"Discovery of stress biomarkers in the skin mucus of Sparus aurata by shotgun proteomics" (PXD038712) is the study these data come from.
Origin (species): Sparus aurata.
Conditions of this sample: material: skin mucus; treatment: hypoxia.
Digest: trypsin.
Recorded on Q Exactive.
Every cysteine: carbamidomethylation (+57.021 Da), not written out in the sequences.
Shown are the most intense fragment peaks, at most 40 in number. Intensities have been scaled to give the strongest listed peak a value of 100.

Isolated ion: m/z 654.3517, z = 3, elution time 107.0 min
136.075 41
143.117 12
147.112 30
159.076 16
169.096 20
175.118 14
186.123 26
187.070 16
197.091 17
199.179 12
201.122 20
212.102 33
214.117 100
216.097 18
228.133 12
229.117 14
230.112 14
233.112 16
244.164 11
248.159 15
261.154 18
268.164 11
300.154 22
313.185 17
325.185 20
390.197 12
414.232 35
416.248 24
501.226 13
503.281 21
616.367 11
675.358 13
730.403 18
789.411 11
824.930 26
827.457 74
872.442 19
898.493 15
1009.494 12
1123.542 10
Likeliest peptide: VNVAEVLLNHGADVNPATK 99%
Chemical formula: C85H141N25O28
Calculated monoisotopic mass: 1960.0378 Da
Precursor mass error: -2.3 ppm
Explained intensity: 40%
Bond coverage: 10 of 18
Observed mass: 1960.033 Da
Identified fragments: y(1) (147.112); a(2) (186.123); b(2)-NH3 (197.091); b(2) (214.117); y(2) (248.159); internal-VAE (300.154); b(3) (313.185); y(4) (416.248); y(13)++ (675.358); y(15)++ (789.411); y(16)++ (824.930); y(9) (872.442); y(10) (1009.494); y(11) (1123.542)
Probable co-eluting peptide: DATNVGDEGGFAPNILENK, charge 3, m/z 654.32; its peaks: b(2) (187.070); y(2) (261.154); y(3) (390.197); b(5) (501.226); y(4) (503.281); y(5) (616.367); y(6) (730.403); y(7) (827.457); y(8) (898.493)